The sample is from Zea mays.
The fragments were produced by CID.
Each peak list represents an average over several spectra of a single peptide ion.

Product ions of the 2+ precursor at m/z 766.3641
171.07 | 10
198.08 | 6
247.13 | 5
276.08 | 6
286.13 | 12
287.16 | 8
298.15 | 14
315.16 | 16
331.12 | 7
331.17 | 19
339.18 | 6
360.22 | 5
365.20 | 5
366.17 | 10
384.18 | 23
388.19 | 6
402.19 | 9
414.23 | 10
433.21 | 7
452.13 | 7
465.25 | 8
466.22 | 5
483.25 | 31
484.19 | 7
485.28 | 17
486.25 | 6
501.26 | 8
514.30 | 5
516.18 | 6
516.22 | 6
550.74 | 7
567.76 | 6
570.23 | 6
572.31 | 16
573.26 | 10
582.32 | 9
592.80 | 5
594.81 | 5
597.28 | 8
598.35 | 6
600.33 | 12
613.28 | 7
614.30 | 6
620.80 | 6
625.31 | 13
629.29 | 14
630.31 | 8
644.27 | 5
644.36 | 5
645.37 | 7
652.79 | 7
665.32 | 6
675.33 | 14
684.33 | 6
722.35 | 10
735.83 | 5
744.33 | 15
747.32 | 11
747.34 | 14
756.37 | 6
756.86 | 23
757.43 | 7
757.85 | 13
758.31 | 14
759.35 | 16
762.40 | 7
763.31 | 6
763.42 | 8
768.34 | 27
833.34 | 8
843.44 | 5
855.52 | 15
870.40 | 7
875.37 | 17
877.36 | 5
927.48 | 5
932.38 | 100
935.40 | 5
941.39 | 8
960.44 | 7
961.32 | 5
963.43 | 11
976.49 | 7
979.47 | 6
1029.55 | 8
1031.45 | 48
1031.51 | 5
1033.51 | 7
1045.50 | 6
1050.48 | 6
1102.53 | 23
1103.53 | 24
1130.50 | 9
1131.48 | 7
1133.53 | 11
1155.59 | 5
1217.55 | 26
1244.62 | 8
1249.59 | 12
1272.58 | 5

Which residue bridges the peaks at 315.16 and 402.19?
The distance between the peaks is 87.03, which fits the residue mass of serine (S), 87.03.

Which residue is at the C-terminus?
Arginine, symbol R.

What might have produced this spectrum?
NTVSVVGMDGSFYR
Match confidence: 0.99

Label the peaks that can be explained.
{"198.08": "b2-H2O", "287.16": "a3", "315.16": "b3", "384.18": "b4-H2O", "402.19": "b4", "483.25": "b5-H2O", "501.26": "b5", "516.22": "y9++", "582.32": "b6-H2O", "600.33": "b6", "629.29": "y5", "744.33": "y6", "757.85": "p-NH3++", "875.37": "y7", "932.38": "y8", "960.44": "b10", "1031.45": "y9", "1130.50": "y10", "1217.55": "y11"}

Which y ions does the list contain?
y5, y6, y7, y8, y9, y10 and y11.